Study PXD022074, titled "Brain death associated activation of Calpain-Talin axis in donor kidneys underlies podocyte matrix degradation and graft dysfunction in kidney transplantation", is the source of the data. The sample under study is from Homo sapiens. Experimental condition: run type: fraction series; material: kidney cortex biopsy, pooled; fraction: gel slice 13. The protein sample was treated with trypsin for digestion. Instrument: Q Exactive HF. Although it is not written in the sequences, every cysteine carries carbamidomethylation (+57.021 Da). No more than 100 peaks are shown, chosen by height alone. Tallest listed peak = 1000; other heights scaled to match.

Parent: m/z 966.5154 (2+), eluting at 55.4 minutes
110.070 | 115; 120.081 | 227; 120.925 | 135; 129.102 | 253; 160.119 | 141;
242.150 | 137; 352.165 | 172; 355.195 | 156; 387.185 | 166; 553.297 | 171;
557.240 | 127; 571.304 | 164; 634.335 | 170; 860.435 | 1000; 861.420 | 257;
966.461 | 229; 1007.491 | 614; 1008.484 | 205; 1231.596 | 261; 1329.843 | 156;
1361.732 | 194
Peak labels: 634.335 = y6, 860.435 = y8, 1007.491 = y9, 1361.732 = y12, 242.150 = b3, 571.304 = b6, 129.102 = y1-H2O, 1231.596 = y11-NH3, 553.297 = b6-H2O, 355.195 = int. PEK, 387.185 = int. GTEV, 120.081 = immonium F
Putative peptide: ALGTEVIQLFPEKGNMGK
Confidence: strong
Competing matches: -
PTMs: none
Elemental formula: C86H142N22O26S
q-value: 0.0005
Organism: Homo sapiens
Measured neutral mass: 1931.016 Da